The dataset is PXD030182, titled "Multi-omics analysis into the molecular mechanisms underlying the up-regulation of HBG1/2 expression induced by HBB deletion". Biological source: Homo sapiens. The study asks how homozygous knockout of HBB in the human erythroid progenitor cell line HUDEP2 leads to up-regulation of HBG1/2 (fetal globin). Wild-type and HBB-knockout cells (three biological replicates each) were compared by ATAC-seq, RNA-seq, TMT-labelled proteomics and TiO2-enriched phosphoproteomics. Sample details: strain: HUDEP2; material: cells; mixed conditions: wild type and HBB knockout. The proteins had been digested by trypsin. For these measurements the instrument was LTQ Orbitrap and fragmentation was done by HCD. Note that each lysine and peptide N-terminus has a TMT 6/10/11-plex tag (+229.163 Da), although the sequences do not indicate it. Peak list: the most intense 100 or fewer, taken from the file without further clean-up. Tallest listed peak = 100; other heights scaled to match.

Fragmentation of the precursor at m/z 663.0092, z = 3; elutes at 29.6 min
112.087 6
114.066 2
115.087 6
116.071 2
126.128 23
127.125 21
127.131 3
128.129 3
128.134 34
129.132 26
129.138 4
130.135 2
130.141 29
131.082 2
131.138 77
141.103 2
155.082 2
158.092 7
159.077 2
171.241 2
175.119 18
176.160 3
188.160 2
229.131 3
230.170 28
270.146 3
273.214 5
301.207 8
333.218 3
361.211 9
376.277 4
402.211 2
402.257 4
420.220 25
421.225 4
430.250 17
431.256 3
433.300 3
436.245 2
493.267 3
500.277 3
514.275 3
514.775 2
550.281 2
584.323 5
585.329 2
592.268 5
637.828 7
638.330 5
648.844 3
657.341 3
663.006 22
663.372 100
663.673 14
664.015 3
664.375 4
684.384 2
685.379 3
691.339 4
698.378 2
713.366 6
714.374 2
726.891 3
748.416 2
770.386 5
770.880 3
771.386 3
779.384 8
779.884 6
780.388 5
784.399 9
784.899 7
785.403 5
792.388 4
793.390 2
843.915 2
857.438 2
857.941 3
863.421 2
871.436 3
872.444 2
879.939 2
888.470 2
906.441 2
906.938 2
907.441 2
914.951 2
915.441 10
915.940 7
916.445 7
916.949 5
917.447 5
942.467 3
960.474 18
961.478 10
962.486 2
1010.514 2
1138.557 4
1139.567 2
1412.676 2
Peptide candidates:
#1 AEPGEGTRPATVGDSSAR | 99%
Elemental formula: C78[13C]4H136N25[15N]O31
Calculated monoisotopic mass: 1985.9969 Da
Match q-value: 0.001
Taxon: Homo sapiens
Peak annotations: 175.119 = y1, 420.220 = y4, 592.268 = y6, 691.339 = y7, 792.388 = y8, 863.421 = y9, 960.474 = y10, 637.828 = y13²⁺, 779.384 = y16²⁺, 843.915 = y17²⁺, 301.207 = b1, 430.250 = b2, 584.323 = b4, 713.366 = b5, 770.386 = b6, 871.436 = b7, 514.275 = b8²⁺, 648.844 = b11²⁺, 698.378 = b12²⁺, 726.891 = b13²⁺, 784.399 = b14²⁺, 158.092 = y1-NH3, 229.131 = y2-NH3, 402.211 = y4-H2O, 942.467 = y10-H2O, 550.281 = y11-NH3²⁺, 1010.514 = b8-NH3, 273.214 = a1, 402.257 = a2, 657.341 = prec-NH3³⁺, 663.006 = prec³⁺, 131.082 = internal-GT-CO, 155.082 = internal-PG, 159.077 = internal-GT, 270.146 = internal-PAT, 112.087 = imm R-NH3, 230.170 = cleaved tag, 126.128 = reporter ion, 127.125 = reporter ion, 127.131 = reporter ion, 128.129 = reporter ion, 128.134 = reporter ion, 129.132 = reporter ion, 129.138 = reporter ion, 130.135 = reporter ion, 130.141 = reporter ion, 131.138 = reporter ion, 421.225 = y4 isotope, 431.256 = b2 isotope, 514.775 = b8²⁺ isotope, 585.329 = b4 isotope, 638.330 = y13²⁺ isotope, 714.374 = b5 isotope, 771.386 = b6 isotope, 779.884 = y16²⁺ isotope, 780.388 = y16²⁺ 2nd isotope, 784.899 = b14²⁺ isotope, 785.403 = b14²⁺ 2nd isotope, 793.390 = y8 isotope, 872.444 = b7 isotope, 961.478 = y10 isotope, 962.486 = y10 2nd isotope